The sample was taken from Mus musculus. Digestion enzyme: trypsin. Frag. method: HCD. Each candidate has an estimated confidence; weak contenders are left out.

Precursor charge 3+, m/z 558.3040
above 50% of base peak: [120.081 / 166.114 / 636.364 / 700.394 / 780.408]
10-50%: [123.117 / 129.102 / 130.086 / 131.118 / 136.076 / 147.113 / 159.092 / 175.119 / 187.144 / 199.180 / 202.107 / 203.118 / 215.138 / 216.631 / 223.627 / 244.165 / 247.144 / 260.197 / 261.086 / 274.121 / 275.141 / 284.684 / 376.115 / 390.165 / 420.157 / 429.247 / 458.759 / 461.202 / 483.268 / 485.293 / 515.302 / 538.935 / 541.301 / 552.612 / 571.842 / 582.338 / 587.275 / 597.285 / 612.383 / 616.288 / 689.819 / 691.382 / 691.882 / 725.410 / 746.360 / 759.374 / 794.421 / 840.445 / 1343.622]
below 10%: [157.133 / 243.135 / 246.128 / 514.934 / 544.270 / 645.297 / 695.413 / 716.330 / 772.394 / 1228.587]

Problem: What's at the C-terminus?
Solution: Arginine (R).

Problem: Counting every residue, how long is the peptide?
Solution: Its length is 14 residues.

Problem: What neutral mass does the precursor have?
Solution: Using (m/z − 1.00728) × 3, the mass is 1671.890 Da.

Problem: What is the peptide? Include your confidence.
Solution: IC[Carbamidomethyl]QELIAAAQPFRR
Confidence: very strong, 99%

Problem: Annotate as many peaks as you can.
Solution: 120.081 -> imm(F), 166.114 -> y2²⁺, 175.119 -> y1, 246.128 -> a2, 274.121 -> b2, 458.759 -> y8²⁺, 515.302 -> y9²⁺, 571.842 -> y10²⁺, 636.364 -> y11²⁺, 691.382 -> y12-H2O²⁺, 691.882 -> y12-NH3²⁺, 700.394 -> y12²⁺, 780.408 -> y13²⁺

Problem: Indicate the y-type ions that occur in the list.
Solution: y1, y2, y8, y9, y10, y11, y12 and y13.

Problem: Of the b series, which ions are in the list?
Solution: b2.

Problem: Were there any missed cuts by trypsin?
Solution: It contains 1, located after R13.